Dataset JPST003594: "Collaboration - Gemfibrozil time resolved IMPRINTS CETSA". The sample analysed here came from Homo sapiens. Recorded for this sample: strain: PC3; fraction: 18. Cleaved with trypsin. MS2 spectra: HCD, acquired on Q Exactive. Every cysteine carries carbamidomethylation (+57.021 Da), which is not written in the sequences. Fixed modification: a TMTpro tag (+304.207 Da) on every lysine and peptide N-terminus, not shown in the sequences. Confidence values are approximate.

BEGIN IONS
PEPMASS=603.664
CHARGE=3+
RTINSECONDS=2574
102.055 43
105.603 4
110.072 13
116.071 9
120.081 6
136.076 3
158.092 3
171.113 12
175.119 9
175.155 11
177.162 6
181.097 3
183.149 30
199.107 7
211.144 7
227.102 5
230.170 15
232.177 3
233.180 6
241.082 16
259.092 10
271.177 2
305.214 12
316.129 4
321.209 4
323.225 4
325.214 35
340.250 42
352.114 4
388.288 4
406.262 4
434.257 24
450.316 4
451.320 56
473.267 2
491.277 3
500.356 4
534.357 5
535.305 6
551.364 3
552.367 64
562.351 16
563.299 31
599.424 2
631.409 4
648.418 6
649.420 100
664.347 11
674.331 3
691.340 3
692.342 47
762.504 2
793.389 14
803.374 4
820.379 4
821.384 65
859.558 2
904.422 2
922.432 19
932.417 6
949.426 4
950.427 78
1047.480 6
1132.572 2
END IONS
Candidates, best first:
  EEEEEPLPTK | 99%
Mods: only the fixed ones
Molecular formula: C67[13C]14H131N13[15N]4O28
Calculated monoisotopic mass: 1807.9701 Da
Share of listed intensity explained: 78%
Bond coverage: 9 of 9
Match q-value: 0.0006
Source protein: Anthrax toxin receptor 2 (ANTXR2, P58335)
Precursor neutral mass: 1807.970 Da
Order not shown by the fragments: none
Peaks accounted for:
imm. E 102.06
internal PT-CO 171.11
internal PT-H2O 181.10
internal PL-CO 183.15
internal PT 199.11
internal PL 211.14
internal EP 227.10
internal EE-H2O 241.08
internal EE 259.09
cleaved tag 305.21
y_3++ 325.21
a_1+ 406.26
b_1+ 434.26
y_1+ 451.32
y_2-H2O+ 534.36
a_2+ 535.31
y_2+ 552.37
b_2+ 563.30
y_3-H2O+ 631.41
y_3+ 649.42
a_3+ 664.35
b_3-H2O+ 674.33
b_3+ 692.34
y_4+ 762.50
a_4+ 793.39
b_4-H2O+ 803.37
b_4+ 821.38
y_5+ 859.56
a_5+ 922.43
b_5-H2O+ 932.42
b_5+ 950.43
b_6+ 1047.48